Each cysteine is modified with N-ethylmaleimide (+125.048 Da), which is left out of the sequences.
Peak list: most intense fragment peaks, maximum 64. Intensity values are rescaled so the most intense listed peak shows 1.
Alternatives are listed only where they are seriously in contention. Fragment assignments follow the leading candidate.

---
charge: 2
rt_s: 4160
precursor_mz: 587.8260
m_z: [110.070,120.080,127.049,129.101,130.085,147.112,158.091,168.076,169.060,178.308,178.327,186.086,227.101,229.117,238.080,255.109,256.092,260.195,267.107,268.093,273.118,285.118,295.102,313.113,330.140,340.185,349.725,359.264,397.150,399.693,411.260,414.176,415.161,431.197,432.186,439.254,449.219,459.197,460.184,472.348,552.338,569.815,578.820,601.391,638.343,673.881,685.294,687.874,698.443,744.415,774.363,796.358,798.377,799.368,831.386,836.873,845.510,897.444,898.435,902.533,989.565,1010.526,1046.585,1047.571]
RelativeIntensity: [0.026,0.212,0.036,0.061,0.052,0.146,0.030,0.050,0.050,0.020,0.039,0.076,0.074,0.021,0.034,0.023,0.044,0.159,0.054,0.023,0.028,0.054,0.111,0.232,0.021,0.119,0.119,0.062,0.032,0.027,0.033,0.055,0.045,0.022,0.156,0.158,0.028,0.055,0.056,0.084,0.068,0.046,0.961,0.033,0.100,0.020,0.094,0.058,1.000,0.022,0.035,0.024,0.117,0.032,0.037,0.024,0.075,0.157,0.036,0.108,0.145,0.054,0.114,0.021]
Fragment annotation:
y1 +K 147.112
y2 +I 260.195
y3 +V 359.264
y4 +L 472.348
y5 +E 601.391
y6 +P 698.443
y6++ 349.725
y7 +F 845.510
y8 +G 902.533
y9 +S 989.565
y10 +G 1046.585
b2 +QG 186.086
b3 +S 273.118
b4 +G 330.140
y1-H2O 129.101
y1-NH3 130.085
b2-H2O 168.076
b2-NH3 169.060
b3-H2O 255.109
b3-NH3 256.092
b4-NH3 313.113
b5-H2O 459.197
b5-NH3 460.184
b7-H2O 685.294
b8-H2O 798.377
b9-H2O 897.444
b9-NH3 898.435
b10-H2O 1010.526
a2 158.091
precursor-H2O++ 578.820
internal PE 227.101
internal PEL 340.185
internal PELV 439.254
internal PELVI 552.338
imm F 120.080
Candidate sequences:
1. QGSGFPELVIK | very strong, 99%
Theoretical neutral mass: 1173.6394 Da
Cleavages seen: 10 of 10
Precursor neutral mass: 1173.637 Da
Termini: one end was not made by the enzyme

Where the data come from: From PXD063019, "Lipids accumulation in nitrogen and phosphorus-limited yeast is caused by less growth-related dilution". Species in the dataset: Yarrowia lipolytica and Rhodotorula toruloides. Conditions of this sample: strain: IFO0880; material: cells; method: label-free data-dependent acquisition, Orbitrap Fusion Lumos. The proteins underwent trypsin digestion. Spectra were acquired by HCD fragmentation.